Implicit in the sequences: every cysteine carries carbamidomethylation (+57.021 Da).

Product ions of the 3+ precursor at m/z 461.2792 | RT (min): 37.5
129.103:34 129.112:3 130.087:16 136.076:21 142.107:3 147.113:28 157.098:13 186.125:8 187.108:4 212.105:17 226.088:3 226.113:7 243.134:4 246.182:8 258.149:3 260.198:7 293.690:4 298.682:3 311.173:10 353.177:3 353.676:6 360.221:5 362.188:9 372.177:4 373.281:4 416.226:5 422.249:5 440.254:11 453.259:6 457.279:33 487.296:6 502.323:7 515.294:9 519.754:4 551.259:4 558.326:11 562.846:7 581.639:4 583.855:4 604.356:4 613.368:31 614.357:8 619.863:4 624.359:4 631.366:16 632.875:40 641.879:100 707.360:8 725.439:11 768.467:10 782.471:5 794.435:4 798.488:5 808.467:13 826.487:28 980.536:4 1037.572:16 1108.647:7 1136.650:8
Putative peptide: VGTTRVPLTPNVK (0.99)
Modifications: none | Error: +5.0 ppm | Share of listed intensity explained: 63% | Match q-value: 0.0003 | Observed mass: 1380.816 Da
Assignments: 641.879 is y12++, 632.875 is y12-H2O++, 129.103 is a2, 457.279 is y4, 613.368 is y11++, 147.113 is y1, 212.105 is internal PN, 130.087 is y1-NH3, 157.098 is b2, 440.254 is y4-NH3, 558.326 is y5, 768.467 is y7, 311.173 is internal PNV, 515.294 is b5, 1136.650 is b11, 614.357 is b6, 246.182 is y2, 1108.647 is a11, 562.846 is y10++, 416.226 is internal GTTR, 360.221 is y3, 604.356 is y11-H2O++, 298.682 is b6-H2O++, 258.149 is b3

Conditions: The study covers Anolis carolinensis and Pogona vitticeps. Digestion was done with trypsin. Setup: Orbitrap Exploris 480, HCD.